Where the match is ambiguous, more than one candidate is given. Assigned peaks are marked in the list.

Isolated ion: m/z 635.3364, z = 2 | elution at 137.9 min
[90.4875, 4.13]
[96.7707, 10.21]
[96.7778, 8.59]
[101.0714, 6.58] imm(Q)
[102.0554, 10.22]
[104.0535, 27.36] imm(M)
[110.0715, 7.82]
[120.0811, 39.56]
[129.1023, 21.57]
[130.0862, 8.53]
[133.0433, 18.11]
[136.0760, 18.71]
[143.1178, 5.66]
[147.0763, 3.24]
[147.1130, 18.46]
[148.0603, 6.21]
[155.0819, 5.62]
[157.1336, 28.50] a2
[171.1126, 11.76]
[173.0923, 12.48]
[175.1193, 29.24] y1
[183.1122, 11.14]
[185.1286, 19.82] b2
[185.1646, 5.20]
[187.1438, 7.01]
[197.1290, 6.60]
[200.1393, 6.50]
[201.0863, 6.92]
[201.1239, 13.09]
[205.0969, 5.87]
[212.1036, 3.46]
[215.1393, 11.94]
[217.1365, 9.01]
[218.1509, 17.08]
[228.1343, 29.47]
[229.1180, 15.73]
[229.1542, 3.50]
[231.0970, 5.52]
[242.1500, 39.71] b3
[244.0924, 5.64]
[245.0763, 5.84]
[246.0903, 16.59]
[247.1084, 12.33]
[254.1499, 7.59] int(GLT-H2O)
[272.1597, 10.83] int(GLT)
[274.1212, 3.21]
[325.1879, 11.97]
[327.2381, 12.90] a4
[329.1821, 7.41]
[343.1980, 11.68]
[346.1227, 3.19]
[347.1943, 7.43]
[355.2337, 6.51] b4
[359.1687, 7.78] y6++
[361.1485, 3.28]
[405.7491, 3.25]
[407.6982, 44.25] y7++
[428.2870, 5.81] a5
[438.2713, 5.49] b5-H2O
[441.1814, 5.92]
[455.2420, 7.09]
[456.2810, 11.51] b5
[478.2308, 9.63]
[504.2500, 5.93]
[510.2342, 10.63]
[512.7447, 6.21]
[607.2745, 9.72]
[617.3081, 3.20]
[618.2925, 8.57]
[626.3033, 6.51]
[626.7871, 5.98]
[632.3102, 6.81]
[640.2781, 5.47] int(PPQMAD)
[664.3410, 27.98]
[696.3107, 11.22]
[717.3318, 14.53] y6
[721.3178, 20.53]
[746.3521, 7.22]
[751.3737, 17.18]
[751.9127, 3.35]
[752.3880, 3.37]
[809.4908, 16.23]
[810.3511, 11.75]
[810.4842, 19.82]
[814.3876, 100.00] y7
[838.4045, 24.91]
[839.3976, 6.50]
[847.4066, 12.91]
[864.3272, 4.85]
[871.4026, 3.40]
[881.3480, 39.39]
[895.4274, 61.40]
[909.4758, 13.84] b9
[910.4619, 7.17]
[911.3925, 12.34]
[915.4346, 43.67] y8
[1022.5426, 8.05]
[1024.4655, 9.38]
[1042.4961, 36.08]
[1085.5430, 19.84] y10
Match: ALGLTPPQMADR [99%]
Precursor mass error: +2.8 ppm; Matched intensity: 34%; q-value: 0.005; Order taken from the database: A1-L2, P7-M9, A10-D11

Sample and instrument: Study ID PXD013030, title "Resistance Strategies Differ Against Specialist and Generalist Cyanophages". Sample conditions: organism: Synechococcus; treatment: cyanophage infection. Protease for the digest: trypsin. Which instrument and fragmentation? Q Exactive and HCD.